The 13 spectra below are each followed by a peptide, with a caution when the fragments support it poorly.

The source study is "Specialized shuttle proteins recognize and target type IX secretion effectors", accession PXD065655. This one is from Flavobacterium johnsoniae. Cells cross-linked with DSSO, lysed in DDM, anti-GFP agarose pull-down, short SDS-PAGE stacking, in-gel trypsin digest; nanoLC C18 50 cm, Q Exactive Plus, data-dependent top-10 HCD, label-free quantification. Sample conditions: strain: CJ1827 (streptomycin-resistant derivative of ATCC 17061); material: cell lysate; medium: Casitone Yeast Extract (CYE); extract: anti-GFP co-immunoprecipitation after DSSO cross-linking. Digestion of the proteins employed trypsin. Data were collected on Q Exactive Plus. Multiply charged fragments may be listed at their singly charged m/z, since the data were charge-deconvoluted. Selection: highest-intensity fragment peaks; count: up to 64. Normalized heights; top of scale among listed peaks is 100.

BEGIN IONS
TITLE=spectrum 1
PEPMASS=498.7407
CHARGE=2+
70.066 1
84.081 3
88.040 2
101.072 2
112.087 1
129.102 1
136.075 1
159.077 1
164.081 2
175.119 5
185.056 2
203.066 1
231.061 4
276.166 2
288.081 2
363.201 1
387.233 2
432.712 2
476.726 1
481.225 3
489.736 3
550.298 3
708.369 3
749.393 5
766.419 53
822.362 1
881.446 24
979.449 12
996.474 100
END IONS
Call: DDGNYK(me2)TR
Confidence: possible, 40%
Next best: none found
Precursor neutral mass: 995.467 Da
Interpreted peaks: 88.040 [a1]; 112.087 [immonium R-NH3]; 136.075 [immonium Y]; 175.119 [y1]; 203.066 [a2]; 231.061 [b2]; 276.166 [y2]; 288.081 [b3]; 432.712 [y7-NH3++]; 489.736 [prec-H2O++]; 749.393 [y6-NH3]; 766.419 [y6]; 822.362 [b7]; 881.446 [y7]; 996.474 [prec]

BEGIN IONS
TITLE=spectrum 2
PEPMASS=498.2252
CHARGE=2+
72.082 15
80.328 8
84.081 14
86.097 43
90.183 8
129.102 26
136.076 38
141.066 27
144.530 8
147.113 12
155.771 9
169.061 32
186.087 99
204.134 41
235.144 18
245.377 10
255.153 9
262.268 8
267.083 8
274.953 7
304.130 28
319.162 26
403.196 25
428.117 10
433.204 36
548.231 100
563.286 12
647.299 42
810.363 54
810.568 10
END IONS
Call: ANYVDNN(deam)GK
Confidence: confident, 99%
Next best: none found
Explained intensity: 68% | Precursor neutral mass: 994.436 Da
Interpreted peaks: 72.082 [immonium V]; 84.081 [immonium K-NH3]; 129.102 [y1-H2O]; 136.076 [immonium Y]; 147.113 [y1]; 169.061 [b2-NH3]; 186.087 [b2]; 204.134 [y2]; 319.162 [y3]; 433.204 [y4]; 548.231 [y5]; 647.299 [y6]; 810.363 [y7]

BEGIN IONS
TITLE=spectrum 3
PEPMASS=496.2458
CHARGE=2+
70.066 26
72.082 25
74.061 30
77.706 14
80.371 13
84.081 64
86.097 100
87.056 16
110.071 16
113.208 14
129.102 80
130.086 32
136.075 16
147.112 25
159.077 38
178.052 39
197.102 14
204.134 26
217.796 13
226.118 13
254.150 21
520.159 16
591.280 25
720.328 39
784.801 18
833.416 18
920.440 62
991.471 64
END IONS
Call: ASIEH(cam)YSK
Confidence: likely, 65%
Next best: none found
Precursor neutral mass: 990.477 Da
Interpreted peaks: 84.081 [immonium K-NH3]; 86.097 [immonium L/I]; 110.071 [immonium H]; 129.102 [y1-H2O]; 130.086 [y1-NH3]; 136.075 [immonium Y]; 147.112 [y1]; 159.077 [b2]; 254.150 [b3-H2O]; 591.280 [y4]; 720.328 [y5]; 833.416 [y6]; 920.440 [y7]

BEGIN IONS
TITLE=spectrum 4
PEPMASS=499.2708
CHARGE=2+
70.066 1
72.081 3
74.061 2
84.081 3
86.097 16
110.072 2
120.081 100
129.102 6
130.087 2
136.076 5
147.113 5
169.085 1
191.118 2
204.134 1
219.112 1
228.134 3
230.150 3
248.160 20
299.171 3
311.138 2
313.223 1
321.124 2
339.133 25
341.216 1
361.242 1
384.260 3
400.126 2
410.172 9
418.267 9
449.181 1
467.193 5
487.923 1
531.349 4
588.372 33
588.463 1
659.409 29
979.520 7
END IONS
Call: (fo)-YFAGIGITK
Confidence: probable, 85%
Next best: none found
Explained intensity: 92% | Protein match: Endothelin-converting enzyme/putative endopeptidase (SAMN05444388_108136, A0A1M5RHI3) | Precursor neutral mass: 996.527 Da
Interpreted peaks: 74.061 [immonium T]; 84.081 [immonium K-NH3]; 86.097 [immonium L/I]; 120.081 [immonium F]; 129.102 [y1-H2O]; 130.087 [y1-NH3]; 136.076 [immonium Y]; 147.113 [y1]; 191.118 [int FA-CO]; 219.112 [int FA]; 228.134 [int GIG]; 230.150 [y2-H2O]; 248.160 [y2]; 299.171 [int AGIG]; 311.138 [a2]; 321.124 [b2-H2O]; 339.133 [b2]; 341.216 [int GIGI]; 361.242 [y3]; 410.172 [b3]; 418.267 [y4]; 449.181 [b4-H2O]; 467.193 [b4]; 531.349 [y5]; 588.372 [y6]; 659.409 [y7]

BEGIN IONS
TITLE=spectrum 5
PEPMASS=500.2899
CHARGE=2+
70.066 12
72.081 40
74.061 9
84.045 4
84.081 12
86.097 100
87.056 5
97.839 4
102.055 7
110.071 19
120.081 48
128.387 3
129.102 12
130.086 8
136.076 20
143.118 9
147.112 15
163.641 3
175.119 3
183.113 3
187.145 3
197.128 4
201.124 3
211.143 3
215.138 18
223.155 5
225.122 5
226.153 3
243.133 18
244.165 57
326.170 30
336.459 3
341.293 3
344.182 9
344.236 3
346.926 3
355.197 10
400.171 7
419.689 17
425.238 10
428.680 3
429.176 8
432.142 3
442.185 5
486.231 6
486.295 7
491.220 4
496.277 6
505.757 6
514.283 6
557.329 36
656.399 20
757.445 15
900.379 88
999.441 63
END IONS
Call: (fo)-TITVALEPK
Confidence: likely, 75%
Next best: T(fo)ITVALEPK - unlikely, 5%
The peaks do not settle the modification site.
Precursor neutral mass: 998.565 Da
Interpreted peaks for the leading candidate: 70.066 [immonium P]; 72.081 [immonium V]; 74.061 [immonium T]; 84.045 [immonium E-H2O]; 84.081 [immonium K-NH3]; 86.097 [immonium L/I]; 102.055 [a1]; 129.102 [y1-H2O]; 130.086 [y1-NH3]; 147.112 [y1]; 183.113 [int TV-H2O]; 201.124 [int TV]; 215.138 [a2]; 225.122 [b2-H2O]; 226.153 [y2-H2O]; 243.133 [b2]; 244.165 [y2]; 326.170 [b3-H2O]; 344.182 [b3]; 355.197 [y3-H2O]; 425.238 [b4-H2O]; 486.295 [y4]; 496.277 [b5-H2O]; 514.283 [b5]; 557.329 [y5]; 656.399 [y6]; 757.445 [y7]

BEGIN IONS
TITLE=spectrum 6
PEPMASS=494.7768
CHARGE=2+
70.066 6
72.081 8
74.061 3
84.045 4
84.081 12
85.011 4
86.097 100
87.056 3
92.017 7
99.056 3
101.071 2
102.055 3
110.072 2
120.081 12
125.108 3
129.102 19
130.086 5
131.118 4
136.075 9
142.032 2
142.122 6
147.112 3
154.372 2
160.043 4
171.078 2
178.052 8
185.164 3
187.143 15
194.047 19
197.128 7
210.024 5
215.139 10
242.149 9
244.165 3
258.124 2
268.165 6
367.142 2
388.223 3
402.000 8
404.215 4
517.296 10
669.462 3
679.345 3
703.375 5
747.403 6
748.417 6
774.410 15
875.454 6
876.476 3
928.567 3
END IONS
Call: LTAWLE(cam)AK
Confidence: likely, 75%
Next best: none found
Precursor neutral mass: 987.539 Da
Interpreted peaks: 74.061 [immonium T]; 84.081 [immonium K-NH3]; 86.097 [immonium L/I]; 129.102 [y1-H2O]; 130.086 [y1-NH3]; 147.112 [y1]; 187.143 [a2]; 197.128 [b2-H2O]; 215.139 [b2]; 258.124 [int AW]; 268.165 [b3-H2O]; 404.215 [y3]; 517.296 [y4]; 703.375 [y5]; 774.410 [y6]; 875.454 [y7]

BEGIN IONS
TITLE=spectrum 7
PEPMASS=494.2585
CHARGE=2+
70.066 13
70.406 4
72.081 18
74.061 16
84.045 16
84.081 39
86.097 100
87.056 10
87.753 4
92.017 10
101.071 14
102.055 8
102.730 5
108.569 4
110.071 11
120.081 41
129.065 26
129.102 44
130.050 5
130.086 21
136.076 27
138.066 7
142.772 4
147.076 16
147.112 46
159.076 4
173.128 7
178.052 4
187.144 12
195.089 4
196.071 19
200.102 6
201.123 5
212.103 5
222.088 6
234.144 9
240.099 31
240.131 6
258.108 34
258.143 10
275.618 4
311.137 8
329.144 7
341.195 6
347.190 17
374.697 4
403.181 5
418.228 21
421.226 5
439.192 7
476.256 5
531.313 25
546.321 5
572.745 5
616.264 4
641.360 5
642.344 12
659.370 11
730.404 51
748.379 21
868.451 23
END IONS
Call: (fo)-TQAQLAAEK
Confidence: likely, 80%
Next best: T(fo)QAQLAAEK - unlikely, 5%
The peaks do not settle the modification site.
Protein match: Protein involved in gliding motility SprD (SAMN05444388_108159, A0A1M5RII7) | Precursor neutral mass: 986.502 Da
Interpreted peaks for the leading candidate: 74.061 [immonium T]; 84.045 [immonium E-H2O]; 84.081 [immonium K-NH3]; 86.097 [immonium L/I]; 101.071 [immonium Q]; 102.055 [a1]; 129.102 [y1-H2O]; 130.050 [b1]; 130.086 [y1-NH3]; 147.112 [y1]; 200.102 [int QA]; 240.099 [b2-H2O]; 258.108 [b2]; 258.143 [y2-H2O]; 311.137 [b3-H2O]; 329.144 [b3]; 347.190 [y3]; 418.228 [y4]; 421.226 [y8-NH3++]; 439.192 [b4-H2O]; 531.313 [y5]; 641.360 [y6-H2O]; 642.344 [y6-NH3]; 659.370 [y6]; 730.404 [y7]

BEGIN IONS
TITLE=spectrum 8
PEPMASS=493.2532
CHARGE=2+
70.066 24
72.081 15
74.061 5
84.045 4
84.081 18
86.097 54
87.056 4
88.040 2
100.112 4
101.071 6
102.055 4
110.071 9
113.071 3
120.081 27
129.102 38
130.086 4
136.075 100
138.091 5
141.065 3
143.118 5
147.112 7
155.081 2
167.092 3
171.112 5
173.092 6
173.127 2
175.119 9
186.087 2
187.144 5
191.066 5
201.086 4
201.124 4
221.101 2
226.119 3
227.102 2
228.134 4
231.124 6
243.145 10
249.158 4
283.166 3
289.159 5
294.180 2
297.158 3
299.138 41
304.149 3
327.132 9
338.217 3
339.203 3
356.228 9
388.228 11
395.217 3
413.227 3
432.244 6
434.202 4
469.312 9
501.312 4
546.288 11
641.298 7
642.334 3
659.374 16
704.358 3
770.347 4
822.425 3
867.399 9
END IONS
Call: YYINKLD(cam)
Confidence: likely, 75%
Next best: none found
Precursor neutral mass: 984.492 Da
Interpreted peaks: 84.081 [immonium K-NH3]; 86.097 [immonium L/I]; 87.056 [immonium N]; 136.075 [immonium Y]; 191.066 [y1]; 228.134 [int IN]; 243.145 [int NK]; 299.138 [a2]; 304.149 [y2]; 327.132 [b2]; 356.228 [int INK]; 432.244 [y3]; 469.312 [int INKL]; 546.288 [y4]; 642.334 [y5-NH3]; 659.374 [y5]; 822.425 [y6]

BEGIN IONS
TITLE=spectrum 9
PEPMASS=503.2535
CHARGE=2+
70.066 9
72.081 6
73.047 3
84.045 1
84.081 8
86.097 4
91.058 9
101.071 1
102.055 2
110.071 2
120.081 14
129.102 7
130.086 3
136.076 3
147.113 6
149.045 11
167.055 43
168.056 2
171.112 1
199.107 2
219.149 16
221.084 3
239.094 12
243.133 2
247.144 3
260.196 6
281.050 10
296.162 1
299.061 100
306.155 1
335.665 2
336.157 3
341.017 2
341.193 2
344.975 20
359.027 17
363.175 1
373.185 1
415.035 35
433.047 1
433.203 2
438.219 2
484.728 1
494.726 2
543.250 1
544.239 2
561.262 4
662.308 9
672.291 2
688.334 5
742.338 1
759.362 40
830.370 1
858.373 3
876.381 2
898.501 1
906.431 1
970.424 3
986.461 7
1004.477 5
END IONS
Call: VFPTQND(cam)K
Confidence: likely, 75%
Next best: none found
Precursor neutral mass: 1004.492 Da
Interpreted peaks: 70.066 [immonium P]; 72.081 [immonium V]; 84.045 [immonium Q-NH3]; 84.081 [immonium K-NH3]; 101.071 [immonium Q]; 120.081 [immonium F]; 129.102 [y1-H2O]; 130.086 [y1-NH3]; 147.113 [y1]; 219.149 [a2]; 247.144 [b2]; 433.203 [y3]; 543.250 [y4-H2O]; 544.239 [y4-NH3]; 561.262 [y4]; 662.308 [y5]; 742.338 [y6-NH3]; 759.362 [y6]; 906.431 [y7]

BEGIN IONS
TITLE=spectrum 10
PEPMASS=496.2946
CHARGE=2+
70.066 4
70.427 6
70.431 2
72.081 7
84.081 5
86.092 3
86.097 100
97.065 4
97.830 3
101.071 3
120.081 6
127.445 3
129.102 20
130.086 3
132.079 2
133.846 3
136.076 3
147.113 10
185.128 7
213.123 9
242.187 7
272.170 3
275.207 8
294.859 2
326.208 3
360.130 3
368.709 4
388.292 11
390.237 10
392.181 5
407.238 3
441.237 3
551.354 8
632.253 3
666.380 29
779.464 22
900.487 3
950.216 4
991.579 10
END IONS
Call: (fo)-ALLDYLKK
Confidence: probable, 85%
Next best: none found
Explained intensity: 80% | Protein match: Small ribosomal subunit protein uS15 (rpsO, A5FJZ2) | Precursor neutral mass: 990.575 Da
Interpreted peaks: 84.081 [immonium K-NH3]; 86.097 [immonium L/I]; 129.102 [y1-H2O]; 130.086 [y1-NH3]; 136.076 [immonium Y]; 147.113 [y1]; 185.128 [a2]; 213.123 [b2]; 242.187 [int LK]; 275.207 [y2]; 326.208 [b3]; 388.292 [y3]; 390.237 [y6++]; 392.181 [int LDY]; 441.237 [b4]; 551.354 [y4]; 666.380 [y5]; 779.464 [y6]; 991.579 [prec]

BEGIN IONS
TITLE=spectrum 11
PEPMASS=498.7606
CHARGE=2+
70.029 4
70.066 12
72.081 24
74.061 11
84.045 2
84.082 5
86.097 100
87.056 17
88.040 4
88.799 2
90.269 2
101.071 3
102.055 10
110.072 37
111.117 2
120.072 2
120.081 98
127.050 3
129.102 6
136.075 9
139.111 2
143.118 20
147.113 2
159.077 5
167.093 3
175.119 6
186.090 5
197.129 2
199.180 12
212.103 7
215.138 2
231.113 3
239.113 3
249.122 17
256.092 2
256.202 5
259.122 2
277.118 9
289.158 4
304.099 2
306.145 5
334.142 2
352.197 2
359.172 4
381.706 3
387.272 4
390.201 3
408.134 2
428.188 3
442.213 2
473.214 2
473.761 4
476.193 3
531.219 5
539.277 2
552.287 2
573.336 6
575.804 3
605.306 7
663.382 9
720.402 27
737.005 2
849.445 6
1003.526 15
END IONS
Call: FEFE(cam)LVR
Confidence: likely, 70%
Next best: none found
Precursor neutral mass: 995.507 Da
Interpreted peaks: 72.081 [immonium V]; 84.045 [immonium E-H2O]; 86.097 [immonium L/I]; 102.055 [immonium E]; 120.081 [immonium F]; 175.119 [y1]; 249.122 [a2]; 277.118 [b2]; 306.145 [int FE(cam)-CO]; 334.142 [int FE(cam)]; 387.272 [y3]; 573.336 [y4]; 720.402 [y5]; 849.445 [y6]

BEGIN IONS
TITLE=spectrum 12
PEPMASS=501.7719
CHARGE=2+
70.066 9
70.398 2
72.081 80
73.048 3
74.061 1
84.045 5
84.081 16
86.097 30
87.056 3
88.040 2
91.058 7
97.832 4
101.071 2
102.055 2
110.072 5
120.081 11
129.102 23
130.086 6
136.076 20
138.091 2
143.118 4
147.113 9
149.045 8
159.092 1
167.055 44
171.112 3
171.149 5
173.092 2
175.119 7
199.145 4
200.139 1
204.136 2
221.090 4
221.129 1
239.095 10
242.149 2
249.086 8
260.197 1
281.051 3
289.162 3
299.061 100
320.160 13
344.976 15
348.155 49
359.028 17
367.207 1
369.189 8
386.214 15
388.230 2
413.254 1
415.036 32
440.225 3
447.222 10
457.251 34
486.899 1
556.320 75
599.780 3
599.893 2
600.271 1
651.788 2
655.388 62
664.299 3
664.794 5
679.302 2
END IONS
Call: (fo)-GYVVVAPNR
Confidence: probable, 90%
Next best: none found
Explained intensity: 51% | Precursor neutral mass: 1001.529 Da
Interpreted peaks: 70.066 [immonium P]; 72.081 [immonium V]; 87.056 [immonium N]; 136.076 [immonium Y]; 143.118 [int VA-CO]; 171.112 [int VA]; 171.149 [int VV-CO]; 175.119 [y1]; 199.145 [int VV]; 221.090 [a2]; 249.086 [b2]; 289.162 [y2]; 320.160 [a3]; 348.155 [b3]; 369.189 [y3-NH3]; 386.214 [y3]; 440.225 [y4-NH3]; 447.222 [b4]; 457.251 [y4]; 556.320 [y5]; 655.388 [y6]

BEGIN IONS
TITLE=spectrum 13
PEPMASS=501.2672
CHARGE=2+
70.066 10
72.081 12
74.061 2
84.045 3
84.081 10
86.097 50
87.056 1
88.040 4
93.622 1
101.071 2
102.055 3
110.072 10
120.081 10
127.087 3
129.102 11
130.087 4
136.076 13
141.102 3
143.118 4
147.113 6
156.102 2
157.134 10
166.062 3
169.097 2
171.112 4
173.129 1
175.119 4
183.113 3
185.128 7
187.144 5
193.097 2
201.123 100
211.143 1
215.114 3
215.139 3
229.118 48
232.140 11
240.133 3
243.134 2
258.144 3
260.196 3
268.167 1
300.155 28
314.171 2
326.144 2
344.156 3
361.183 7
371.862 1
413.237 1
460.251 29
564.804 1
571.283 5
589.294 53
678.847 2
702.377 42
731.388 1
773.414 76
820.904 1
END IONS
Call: DIALEVE(cam)R
Confidence: possible, 40%
Next best: none found
Precursor neutral mass: 1000.520 Da
Interpreted peaks: 72.081 [immonium V]; 84.045 [immonium E-H2O]; 86.097 [immonium L/I]; 88.040 [a1]; 102.055 [immonium E]; 157.134 [int IA-CO]; 175.119 [y1]; 185.128 [int IA]; 201.123 [a2]; 215.139 [int LE-CO]; 229.118 [b2]; 243.134 [int LE]; 300.155 [b3]; 314.171 [int ALE]; 344.156 [y2-NH3]; 361.183 [y2]; 413.237 [b4]; 460.251 [y3]; 571.283 [y4-H2O]; 589.294 [y4]; 702.377 [y5]; 773.414 [y6]